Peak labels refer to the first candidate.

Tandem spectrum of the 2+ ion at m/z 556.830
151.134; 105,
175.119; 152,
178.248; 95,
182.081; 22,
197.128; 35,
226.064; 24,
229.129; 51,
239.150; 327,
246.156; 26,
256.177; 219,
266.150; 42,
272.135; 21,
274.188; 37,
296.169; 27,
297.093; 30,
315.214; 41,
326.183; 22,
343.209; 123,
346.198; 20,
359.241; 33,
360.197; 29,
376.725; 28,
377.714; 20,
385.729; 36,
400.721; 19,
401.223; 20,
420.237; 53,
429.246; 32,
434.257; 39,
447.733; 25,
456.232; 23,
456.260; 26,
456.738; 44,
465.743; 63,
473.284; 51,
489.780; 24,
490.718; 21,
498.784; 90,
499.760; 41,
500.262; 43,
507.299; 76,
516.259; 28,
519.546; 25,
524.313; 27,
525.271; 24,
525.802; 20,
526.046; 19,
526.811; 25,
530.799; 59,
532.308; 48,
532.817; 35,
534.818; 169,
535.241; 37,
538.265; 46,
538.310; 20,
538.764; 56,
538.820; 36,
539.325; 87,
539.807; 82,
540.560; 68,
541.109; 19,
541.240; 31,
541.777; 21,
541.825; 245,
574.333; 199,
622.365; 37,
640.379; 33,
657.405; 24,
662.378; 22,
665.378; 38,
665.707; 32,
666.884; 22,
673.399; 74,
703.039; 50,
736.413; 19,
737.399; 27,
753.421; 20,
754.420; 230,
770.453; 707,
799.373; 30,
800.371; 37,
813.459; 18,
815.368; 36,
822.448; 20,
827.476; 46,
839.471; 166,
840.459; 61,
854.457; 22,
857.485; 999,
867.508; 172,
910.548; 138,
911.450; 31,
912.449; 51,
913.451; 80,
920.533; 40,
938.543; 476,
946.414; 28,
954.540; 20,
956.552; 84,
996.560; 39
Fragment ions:
175.119: y1
197.128: PV internal
229.129: y2-NH3
239.150: b2-NH3
246.156: y2
256.177: b2
315.214: a3
326.183: b3-NH3
343.209: b3
359.241: y3
376.725: y7-H2O++
377.714: b7++
385.729: y7++
420.237: y8-H2O++
429.246: y8++
434.257: b8++
456.260: y4-NH3
473.284: y4
498.784: y9-NH3++
507.299: y9++
539.325: b5
574.333: y5
622.365: b6-H2O
640.379: b6
673.399: y6
736.413: b7-H2O
737.399: b7-NH3
753.421: y7-NH3
754.420: b7
770.453: y7
839.471: y8-H2O
840.459: y8-NH3
857.485: y8
867.508: b8
910.548: a9
920.533: b9-H2O
938.543: b9
996.560: y9-NH3
Likeliest peptide: VRSPVTNIAR (prob. 99%)
Chemical formula: C47H85N17O14
Theoretical neutral mass: 1111.6462 Da
Bonds covered: 9 of 9
Protein match: AP-2 complex subunit mu (AP2M1, Q96CW1)
Location: 43-52
Species: Homo sapiens
Observed mass: 1111.645 Da
Order not shown by the fragments: none

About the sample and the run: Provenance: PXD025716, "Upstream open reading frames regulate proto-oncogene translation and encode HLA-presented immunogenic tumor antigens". In terms of species, the sample is from Homo sapiens. Conditions of this sample: material: CD34-enriched hematopoietic progenitor cells from mobilized blood; clinical group: benign (no hematological malignancy); extract: HLA class I peptides (W6/32 immunoaffinity); method: nano-LC-MS/MS, Orbitrap Fusion Lumos, CID, positive. The workflow contained no protease digestion step. Fragment ions were generated by CID.